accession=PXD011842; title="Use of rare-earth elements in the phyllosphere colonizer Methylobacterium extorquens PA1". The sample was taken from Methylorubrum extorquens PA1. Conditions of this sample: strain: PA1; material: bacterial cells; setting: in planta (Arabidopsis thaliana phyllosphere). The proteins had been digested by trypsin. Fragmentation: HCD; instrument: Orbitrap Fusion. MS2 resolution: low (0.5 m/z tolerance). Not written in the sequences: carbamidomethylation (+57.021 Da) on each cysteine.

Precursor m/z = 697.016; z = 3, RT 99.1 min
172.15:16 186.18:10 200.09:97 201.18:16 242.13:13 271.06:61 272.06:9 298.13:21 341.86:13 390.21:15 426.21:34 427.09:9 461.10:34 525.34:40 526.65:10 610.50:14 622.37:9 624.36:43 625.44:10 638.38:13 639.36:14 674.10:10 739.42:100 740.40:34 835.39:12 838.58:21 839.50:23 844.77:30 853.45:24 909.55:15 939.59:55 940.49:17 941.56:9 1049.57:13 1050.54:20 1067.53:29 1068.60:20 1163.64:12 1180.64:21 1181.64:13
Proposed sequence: [Carbamyl]-GVANPAEQVLQTVDYANTR
Estimated probability: 85%
Competing matches: something else, 15%
Modified residues: carbamylation on the N-terminus
Chemical formula: C88H141N27O32
Intensity explained: 70%
Bonds covered: 10 of 18
Residues whose order the peaks leave open: G1-V2, N4-V9, N17-R19
Peak assignments:
172.15 16 a2
186.18 10 unknown
200.09 97 b2
201.18 16 unknown
242.13 13 unknown
271.06 61 b3
272.06 9 unknown
298.13 21 unknown
341.86 13 unknown
390.21 15 y3
426.21 34 unknown
427.09 9 unknown
461.10 34 y4
525.34 40 y9-H2O^2+ or a6
526.65 10 unknown
610.50 14 unknown
622.37 9 unknown
624.36 43 y5
625.44 10 y5 isotope
638.38 13 unknown
639.36 14 unknown
674.10 10 unknown
739.42 100 y6
740.40 34 y6 isotope
835.39 12 unknown
838.58 21 y7
839.50 23 unknown
844.77 30 unknown
853.45 24 unknown
909.55 15 b9
939.59 55 y8
940.49 17 y8 isotope
941.56 9 unknown
1049.57 13 y9-H2O
1050.54 20 y9-NH3
1067.53 29 y9
1068.60 20 y9 isotope
1163.64 12 y10-NH3
1180.64 21 y10
1181.64 13 y10 isotope